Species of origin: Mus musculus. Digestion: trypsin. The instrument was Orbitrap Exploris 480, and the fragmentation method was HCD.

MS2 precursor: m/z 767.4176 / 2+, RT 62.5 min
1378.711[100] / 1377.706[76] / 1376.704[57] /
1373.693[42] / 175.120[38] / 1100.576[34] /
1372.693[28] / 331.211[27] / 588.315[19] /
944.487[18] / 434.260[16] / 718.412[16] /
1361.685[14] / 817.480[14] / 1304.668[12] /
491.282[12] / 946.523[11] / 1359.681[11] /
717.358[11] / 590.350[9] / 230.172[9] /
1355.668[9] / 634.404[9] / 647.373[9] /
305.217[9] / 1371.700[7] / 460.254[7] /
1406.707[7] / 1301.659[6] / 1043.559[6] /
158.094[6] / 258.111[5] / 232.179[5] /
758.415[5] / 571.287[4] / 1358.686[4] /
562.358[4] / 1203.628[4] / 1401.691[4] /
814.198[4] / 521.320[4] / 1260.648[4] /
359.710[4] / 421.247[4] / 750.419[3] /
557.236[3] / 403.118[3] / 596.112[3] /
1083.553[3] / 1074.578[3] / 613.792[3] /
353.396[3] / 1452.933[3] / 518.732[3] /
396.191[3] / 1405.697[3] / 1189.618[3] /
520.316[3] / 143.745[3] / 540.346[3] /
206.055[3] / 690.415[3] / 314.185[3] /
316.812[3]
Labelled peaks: [(175.120, "y1+"), (331.211, "y3+"), (460.254, "y4+"), (588.315, "y5+"), (717.358, "y6+"), (944.487, "y9+"), (1043.559, "y10+"), (1100.576, "y11+"), (434.260, "b1+"), (491.282, "b2+"), (590.350, "b3+"), (647.373, "b4+"), (718.412, "b5+"), (817.480, "b6+"), (946.523, "b7+"), (1074.578, "b8+"), (1203.628, "b9+"), (1260.648, "b10+"), (158.094, "y1-NH3+"), (314.185, "y3-NH3+"), (571.287, "y5-NH3+"), (1083.553, "y11-NH3+"), (562.358, "a3+"), (690.415, "a5+"), (758.415, "prec-H2O++"), (305.217, "intact tag")]
Matches:
  (tmtpro)-EGVGAVEQEGVR	high, 99%
PTMs: a TMTpro tag on the N-terminus
Elemental formula: C58[13C]7H109N17[15N]2O23
Calculated mass: 1532.8119 Da
Explained intensity: 39%
Order taken from the database: none